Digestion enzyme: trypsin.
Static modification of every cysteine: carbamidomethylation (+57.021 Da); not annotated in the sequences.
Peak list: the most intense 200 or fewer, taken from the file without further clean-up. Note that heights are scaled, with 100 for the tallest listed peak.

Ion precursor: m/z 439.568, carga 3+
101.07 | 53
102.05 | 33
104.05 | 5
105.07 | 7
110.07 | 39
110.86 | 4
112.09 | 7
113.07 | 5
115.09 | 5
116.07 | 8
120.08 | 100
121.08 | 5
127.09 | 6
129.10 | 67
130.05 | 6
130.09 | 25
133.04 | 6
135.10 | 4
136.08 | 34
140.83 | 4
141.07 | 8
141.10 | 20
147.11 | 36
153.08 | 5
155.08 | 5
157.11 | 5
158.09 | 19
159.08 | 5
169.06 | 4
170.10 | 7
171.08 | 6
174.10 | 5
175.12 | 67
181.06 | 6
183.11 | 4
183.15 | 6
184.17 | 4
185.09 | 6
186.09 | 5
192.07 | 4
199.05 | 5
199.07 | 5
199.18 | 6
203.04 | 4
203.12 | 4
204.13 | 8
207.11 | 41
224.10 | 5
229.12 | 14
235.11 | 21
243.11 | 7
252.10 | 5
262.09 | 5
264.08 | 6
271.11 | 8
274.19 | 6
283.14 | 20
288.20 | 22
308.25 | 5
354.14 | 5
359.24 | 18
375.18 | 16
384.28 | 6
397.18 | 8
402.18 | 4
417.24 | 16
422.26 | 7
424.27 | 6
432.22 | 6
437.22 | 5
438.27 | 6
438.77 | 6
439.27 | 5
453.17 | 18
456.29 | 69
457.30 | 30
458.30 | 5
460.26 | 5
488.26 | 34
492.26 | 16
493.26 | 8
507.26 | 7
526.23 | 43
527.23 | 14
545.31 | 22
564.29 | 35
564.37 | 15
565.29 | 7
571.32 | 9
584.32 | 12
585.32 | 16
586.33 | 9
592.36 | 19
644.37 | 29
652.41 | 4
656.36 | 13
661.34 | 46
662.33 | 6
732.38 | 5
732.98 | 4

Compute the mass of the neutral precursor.
1315.682 Da, the result of (m/z minus 1.00728) times 3.

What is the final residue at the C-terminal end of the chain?
R, arginine.

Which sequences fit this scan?
RM(ox)ALPAPGFNAR
Assignment confidence: 0.99

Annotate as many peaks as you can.
104.05 immonium M
112.09 immonium R-NH3
120.08 immonium F
121.08 immonium F M+1
157.11 y1-H2O
158.09 y1-NH3
175.12 y1
375.18 b3
424.27 b4-CH4SO
488.26 b4
507.26 y4
564.29 y5
565.29 y5 M+1
585.32 b5
586.33 b5 M+1
592.36 b6-CH4SO
656.36 b6
661.34 y6
732.38 y7

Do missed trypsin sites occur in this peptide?
Number missed: 1, directly after R1.